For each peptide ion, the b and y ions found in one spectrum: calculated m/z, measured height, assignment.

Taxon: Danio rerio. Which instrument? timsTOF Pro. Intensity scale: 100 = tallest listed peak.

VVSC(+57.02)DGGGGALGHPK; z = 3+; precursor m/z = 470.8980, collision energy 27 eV
244.166 (74) y2
340.198 (69) y7^2
368.709 (84) y8^2
381.224 (67) y3
397.219 (58) y9^2
425.730 (68) y10^2
438.246 (100) y4
446.207 (54) b4
483.244 (71) y11^2
551.330 (80) y5
561.234 (58) b5
563.259 (49) y12^2
606.775 (58) y13^2
622.367 (52) y6
656.309 (47) y14^2
675.277 (11) b7
679.389 (69) y7
732.298 (32) b8
736.410 (57) y8
793.432 (55) y9
850.453 (40) y10
860.357 (33) b10
965.480 (34) y11
1125.511 (11) y12

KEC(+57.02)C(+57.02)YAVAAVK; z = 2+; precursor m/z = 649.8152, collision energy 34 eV
246.181 (40) y2
258.145 (23) b2
317.218 (42) y3
388.255 (100) y4
418.175 (31) b3
487.324 (69) y5
558.361 (26) y6
578.206 (26) b4
721.424 (38) y7
741.269 (18) b5
812.307 (74) b6
881.455 (27) y8
911.375 (47) b7
982.412 (22) b8
1041.486 (32) y9
1053.449 (52) b9
1152.518 (18) b10
1170.528 (14) y10

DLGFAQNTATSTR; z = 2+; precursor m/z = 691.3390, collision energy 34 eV
229.118 (59) b2
276.167 (100) y2
286.140 (31) b3
363.199 (64) y3
433.208 (64) b4
464.246 (89) y4
504.245 (15) b5
535.283 (90) y5
632.304 (36) b6
636.331 (74) y6
746.347 (43) b7
750.374 (79) y7
878.433 (95) y8
949.470 (41) y9
1096.538 (31) y10

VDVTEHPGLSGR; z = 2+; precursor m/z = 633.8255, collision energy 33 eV
314.171 (42) b3
319.172 (39) y3
415.219 (59) b4
432.257 (25) y4
489.278 (37) y5
544.261 (10) b5
586.331 (100) y6
681.320 (43) b6
723.390 (66) y7
852.432 (34) y8
953.480 (52) y9
1035.510 (27) b10

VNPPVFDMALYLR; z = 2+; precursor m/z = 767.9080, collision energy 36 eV
214.119 (25) b2
288.203 (44) y2
311.171 (85) b3
408.224 (30) b4
451.266 (38) y3
507.293 (22) b5
564.350 (75) y4
635.388 (83) y5
654.361 (63) b6
766.428 (76) y6
769.388 (23) b7
881.455 (53) y7
900.428 (11) b8
1028.523 (100) y8
1084.550 (32) b10
1127.592 (43) y9
1224.645 (34) y10
1321.697 (26) y11

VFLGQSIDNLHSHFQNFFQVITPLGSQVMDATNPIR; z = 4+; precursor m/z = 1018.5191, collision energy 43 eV
247.144 (38) b2
360.228 (14) b3
385.256 (100) y3
417.250 (12) b4
459.229 (23) y8^2
499.299 (46) y4
508.763 (35) y9^2
545.308 (16) b5
572.793 (23) y10^2
600.346 (40) y5
616.309 (26) y11^2
632.340 (8) b6
644.819 (28) y12^2
671.383 (31) y6
724.868 (15) b13^2
749.888 (32) y14^2
786.410 (52) y7
800.412 (10) y15^2
860.451 (7) b8
862.431 (30) b15^2
917.451 (47) y8
919.453 (16) b16^2
970.517 (37) y18^2
992.987 (28) b17^2
1016.519 (18) y9
1066.521 (27) b18^2
1117.586 (8) y20^2
1130.550 (31) b19^2
1144.578 (15) y10
1180.085 (14) b20^2
1224.637 (34) b11
1231.610 (12) y11
1236.627 (24) b21^2
1238.636 (6) y22^2
1287.150 (6) b22^2
1288.631 (49) y12
1392.219 (12) b24^2
1464.246 (28) b26^2
1498.768 (15) y14

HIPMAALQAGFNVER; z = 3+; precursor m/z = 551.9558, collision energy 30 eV
251.150 (73) b2
367.705 (100) b7^2
403.230 (16) y3
517.273 (52) y4
517.275 (45) y9^2
550.281 (44) b5
569.297 (34) b11^2
621.318 (64) b6
664.341 (16) y5
721.363 (92) y6
734.402 (48) b7
792.400 (50) y7
862.460 (19) b8
920.458 (17) y8

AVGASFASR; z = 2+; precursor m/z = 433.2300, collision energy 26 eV
228.134 (15) b3
299.171 (7) b4
333.188 (12) y3
480.257 (17) y4
567.289 (19) y5
638.326 (17) y6
695.347 (100) y7
794.416 (11) y8

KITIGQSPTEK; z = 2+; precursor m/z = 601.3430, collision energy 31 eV
456.318 (24) b4
474.256 (26) y4
513.340 (42) b5
561.288 (29) y5
641.398 (24) b6
746.368 (54) y7
859.452 (36) y8
926.531 (100) b9
960.500 (79) y9
1055.573 (12) b10
1073.584 (41) y10